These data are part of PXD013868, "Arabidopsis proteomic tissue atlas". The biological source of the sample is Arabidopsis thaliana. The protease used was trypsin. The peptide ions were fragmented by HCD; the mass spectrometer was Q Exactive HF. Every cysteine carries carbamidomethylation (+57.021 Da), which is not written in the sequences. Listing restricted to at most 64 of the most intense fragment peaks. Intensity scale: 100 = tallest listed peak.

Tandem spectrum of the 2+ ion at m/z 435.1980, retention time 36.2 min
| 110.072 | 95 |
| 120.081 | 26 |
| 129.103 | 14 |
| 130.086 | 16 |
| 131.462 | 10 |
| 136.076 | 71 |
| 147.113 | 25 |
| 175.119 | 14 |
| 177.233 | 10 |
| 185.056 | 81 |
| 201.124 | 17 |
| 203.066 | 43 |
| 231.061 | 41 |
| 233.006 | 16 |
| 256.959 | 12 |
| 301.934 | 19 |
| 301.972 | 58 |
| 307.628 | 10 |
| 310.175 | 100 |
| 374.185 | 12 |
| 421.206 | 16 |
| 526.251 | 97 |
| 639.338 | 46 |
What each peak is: [(147.113, "y1"), (310.175, "y2"), (526.251, "y4"), (639.338, "y5"), (231.061, "b2"), (129.103, "y1-H2O"), (130.086, "y1-NH3"), (421.206, "y3-H2O"), (203.066, "a2"), (201.124, "int(IS)"), (136.076, "Imm-Y")]
Candidate sequences:
* DDISEYK (0.98)
PTMs: none
Elemental formula: C37H56N8O16
Precursor mass error: +0.0 ppm
Explained intensity: 57%
Bonds covered: 4 of 6
Order not fixed by the main ion series: S4-E5